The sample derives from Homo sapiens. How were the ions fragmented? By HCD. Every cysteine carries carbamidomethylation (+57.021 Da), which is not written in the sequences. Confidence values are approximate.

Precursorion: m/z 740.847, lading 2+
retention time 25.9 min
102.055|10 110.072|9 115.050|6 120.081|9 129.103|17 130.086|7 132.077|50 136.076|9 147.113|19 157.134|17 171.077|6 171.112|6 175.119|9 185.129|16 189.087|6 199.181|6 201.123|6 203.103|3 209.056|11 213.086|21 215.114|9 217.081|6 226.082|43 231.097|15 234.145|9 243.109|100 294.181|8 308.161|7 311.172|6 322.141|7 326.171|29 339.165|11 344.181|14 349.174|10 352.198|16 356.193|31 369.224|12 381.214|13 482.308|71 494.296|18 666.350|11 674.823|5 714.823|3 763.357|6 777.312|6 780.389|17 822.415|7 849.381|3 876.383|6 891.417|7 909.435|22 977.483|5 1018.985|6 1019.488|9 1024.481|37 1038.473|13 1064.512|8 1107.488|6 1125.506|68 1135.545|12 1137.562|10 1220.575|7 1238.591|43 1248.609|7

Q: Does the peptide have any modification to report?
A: Negative.

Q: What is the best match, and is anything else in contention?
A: {"NQLSEENGDLSFK": 0.99}

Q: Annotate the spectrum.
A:
ion	m/z
imm. E	102.055
imm. F	120.081
y1-H2O	129.103
y1-NH3	130.086
y1	147.113
int(SE-CO)	189.087
int(LS)	201.123
a2	215.114
int(SE)	217.081
b2-NH3	226.082
b2	243.109
y2	294.181
b3-NH3	339.165
b3	356.193
y3	381.214
y4	494.296
y6	666.350
y12-H2O^2	674.823
y7-NH3	763.357
y7	780.389
y8-H2O	891.417
y8	909.435
y9	1038.473
y10-H2O	1107.488
y10	1125.506
y11-H2O	1220.575
y11	1238.591

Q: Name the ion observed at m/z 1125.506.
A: It is y10 at m/z 1125.506: the last 10 residues (SEENGDLSFK), charge 1+.

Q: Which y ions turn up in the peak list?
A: y1, y2, y3, y4, y6, y7, y8, y9, y10 and y11.